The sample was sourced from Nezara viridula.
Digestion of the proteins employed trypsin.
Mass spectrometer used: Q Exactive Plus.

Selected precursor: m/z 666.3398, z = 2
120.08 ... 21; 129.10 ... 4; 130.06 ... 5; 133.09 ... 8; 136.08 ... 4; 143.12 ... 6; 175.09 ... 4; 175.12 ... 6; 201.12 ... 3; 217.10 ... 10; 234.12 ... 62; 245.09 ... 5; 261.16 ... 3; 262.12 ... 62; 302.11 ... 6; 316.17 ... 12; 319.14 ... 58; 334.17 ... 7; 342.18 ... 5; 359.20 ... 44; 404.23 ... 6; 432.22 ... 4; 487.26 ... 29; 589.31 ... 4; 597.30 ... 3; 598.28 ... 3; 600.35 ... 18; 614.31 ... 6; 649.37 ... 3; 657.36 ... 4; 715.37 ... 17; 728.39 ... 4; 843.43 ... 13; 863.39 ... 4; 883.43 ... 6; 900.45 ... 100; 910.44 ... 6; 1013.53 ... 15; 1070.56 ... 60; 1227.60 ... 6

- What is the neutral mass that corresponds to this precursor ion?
  In daltons, 1330.665, from (m/z − 1.00728) × 2.

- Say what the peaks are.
  175.12 = y1+; 359.20 = y3+; 600.35 = y5+; 715.37 = y6+; 843.43 = y7+; 900.45 = y8+; 1013.53 = y9+; 1070.56 = y10+; 262.12 = b2+; 319.14 = b3+; 432.22 = b4+; 342.18 = y3-NH3+; 883.43 = y8-NH3+; 245.09 = b2-NH3+; 302.11 = b3-NH3+; 234.12 = a2+; 404.23 = a4+; 120.08 = immonium F

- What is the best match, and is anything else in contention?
  NFGIGQDIQPSR, firm

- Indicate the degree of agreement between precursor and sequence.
  Calculation gives m/z 666.3388, hence an error of +1.6 ppm.